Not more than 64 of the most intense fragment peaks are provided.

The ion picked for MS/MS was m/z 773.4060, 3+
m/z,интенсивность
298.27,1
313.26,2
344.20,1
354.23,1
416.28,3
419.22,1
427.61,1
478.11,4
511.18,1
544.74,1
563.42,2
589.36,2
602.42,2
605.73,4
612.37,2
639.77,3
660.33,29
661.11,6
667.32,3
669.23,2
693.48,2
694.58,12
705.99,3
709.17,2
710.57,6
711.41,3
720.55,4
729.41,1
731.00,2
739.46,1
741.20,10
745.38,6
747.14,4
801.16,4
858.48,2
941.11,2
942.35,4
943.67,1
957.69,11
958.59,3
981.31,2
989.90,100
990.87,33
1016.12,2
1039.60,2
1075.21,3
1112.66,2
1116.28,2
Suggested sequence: LGAVPAM[Oxidation]TTASEAAGKQGVESKAK - 0.90
Modifications: oxidation on M7 | Theoretical neutral mass: 2317.1948 Da | Mass error: +0.6 ppm | Intensity explained: 51% | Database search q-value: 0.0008 | Source protein: Cobalt-precorrin 5A hydrolase (cbiG, A0A8T5CAB2) | Location: 132-155 | Taxon: Haloferax volcanii | Neutral mass: 2317.196 Da | Residues whose order the peaks leave open: L1-V4, P5-T9, A10-Q17, G18-K24
Interpreted peaks: a4 313.26, y4-NH3 416.28, y20+++ 660.33, y15++ 731.00, b17++ 801.16, y9-NH3 957.69, y9-NH3 iso1 958.59, y20++ 989.90

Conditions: The sample was prepared from Haloferax volcanii. Conditions of this sample: material: cytoplasmic extract, nickel affinity eluate; extract: His6-tag co-affinity isolation, tryptic digest. Peptides were produced with trypsin as the protease. Measured on LTQ Orbitrap Velos (CID). Fragment tolerance: 0.5 m/z.